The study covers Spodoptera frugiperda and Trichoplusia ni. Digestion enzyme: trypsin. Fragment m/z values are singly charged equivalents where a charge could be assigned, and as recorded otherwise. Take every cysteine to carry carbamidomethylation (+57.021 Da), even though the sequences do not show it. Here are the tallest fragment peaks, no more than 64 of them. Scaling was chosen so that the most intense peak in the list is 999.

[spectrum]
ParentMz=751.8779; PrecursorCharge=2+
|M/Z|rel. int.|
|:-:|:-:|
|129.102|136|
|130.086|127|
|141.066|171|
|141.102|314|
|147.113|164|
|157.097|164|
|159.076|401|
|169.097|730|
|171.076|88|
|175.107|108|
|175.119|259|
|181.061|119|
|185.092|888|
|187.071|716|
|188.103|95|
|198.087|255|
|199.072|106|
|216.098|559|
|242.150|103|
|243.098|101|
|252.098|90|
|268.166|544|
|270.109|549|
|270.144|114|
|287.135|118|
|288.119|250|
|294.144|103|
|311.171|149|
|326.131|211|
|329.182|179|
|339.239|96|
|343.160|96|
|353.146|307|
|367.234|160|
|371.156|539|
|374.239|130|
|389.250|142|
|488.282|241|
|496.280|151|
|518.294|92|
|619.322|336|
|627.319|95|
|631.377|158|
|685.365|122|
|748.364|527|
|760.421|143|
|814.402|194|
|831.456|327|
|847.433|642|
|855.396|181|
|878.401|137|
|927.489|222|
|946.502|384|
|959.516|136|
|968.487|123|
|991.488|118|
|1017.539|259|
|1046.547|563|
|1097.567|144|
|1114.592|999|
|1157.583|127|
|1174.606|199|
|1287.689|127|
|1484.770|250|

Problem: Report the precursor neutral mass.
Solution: A neutral mass of 1501.741 Da follows from (m/z − 1.00728) × 2.

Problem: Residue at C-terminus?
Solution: That is lysine (K).

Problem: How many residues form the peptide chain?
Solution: 14 residues.

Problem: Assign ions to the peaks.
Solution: {"y1": 147.113, "y3": 374.239, "y4": 488.282, "y5": 619.322, "y6": 748.364, "y7": 847.433, "y8": 946.502, "y9": 1017.539, "y10": 1114.592, "b2": 187.071, "b3": 288.119, "y1-H2O": 129.102, "y1-NH3": 130.086, "y10-NH3": 1097.567, "b3-H2O": 270.109, "b4-H2O": 371.156, "a2": 159.076, "internal PAV": 268.166, "internal TPA": 270.144, "internal PAVV": 367.234, "internal PAVVE": 496.280, "internal PAVVEM": 627.319}

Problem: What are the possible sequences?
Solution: {"GETTPAVVEMNNIK": "fairly high, 85%", "AESTPAVVEMNNIK": "very low, 15%"}
Different peptides fit this precursor.

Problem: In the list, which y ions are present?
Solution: y1, y3, y4, y5, y6, y7, y8, y9 and y10.

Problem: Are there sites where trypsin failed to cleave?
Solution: There are none.

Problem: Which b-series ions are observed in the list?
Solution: b2 and b3.